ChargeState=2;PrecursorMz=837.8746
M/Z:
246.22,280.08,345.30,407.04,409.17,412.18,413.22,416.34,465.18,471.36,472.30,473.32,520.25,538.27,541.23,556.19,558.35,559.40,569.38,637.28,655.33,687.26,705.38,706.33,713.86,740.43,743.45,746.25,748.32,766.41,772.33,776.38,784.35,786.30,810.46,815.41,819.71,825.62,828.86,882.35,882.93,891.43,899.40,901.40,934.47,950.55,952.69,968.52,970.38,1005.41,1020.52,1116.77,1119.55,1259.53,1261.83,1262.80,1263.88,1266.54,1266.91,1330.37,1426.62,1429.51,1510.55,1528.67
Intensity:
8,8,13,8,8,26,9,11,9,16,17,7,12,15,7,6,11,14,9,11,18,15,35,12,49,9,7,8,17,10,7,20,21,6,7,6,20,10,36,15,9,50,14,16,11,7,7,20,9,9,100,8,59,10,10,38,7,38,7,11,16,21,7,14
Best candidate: TFC[+57.0215]FVEDAC[+57.0215]EAVVK
Probability: 99%
Modified residues: carbamidomethylation on C3 and carbamidomethylation on C9; Molecular formula: C73H111N17O24S2; Theoretical neutral mass: 1673.7429 Da; Mass error: -4.9 ppm; Explained intensity: 59%; Measured neutral mass: 1673.735 Da; Order not fixed by the main ion series: T1-F2, C9-E10
Identified fragments: 246.22 y2, 345.30 y3, 409.17 b3, 416.34 y4, 538.27 b4-H2O, 556.19 b4, 637.28 b5-H2O, 655.33 b5, 705.38 y6, 706.33 y6 M+1, 713.86 y12 2+, 766.41 b6-H2O, 776.38 y7, 784.35 b6, 828.86 precursor-H2O 2+, 891.43 y8, 899.40 b7, 970.38 b8, 1020.52 y9, 1119.55 y10, 1259.53 b10, 1266.54 y11, 1330.37 b11, 1426.62 y12, 1429.51 b12, 1510.55 b13-H2O, 1528.67 b13

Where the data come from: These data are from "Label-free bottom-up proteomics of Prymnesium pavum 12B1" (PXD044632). Sample origin: Prymnesium parvum. The enzyme used for digestion was trypsin. Precursors were fragmented using CID; instrument: Orbitrap Fusion. Fragment masses are of low resolution, good to about 0.5 m/z.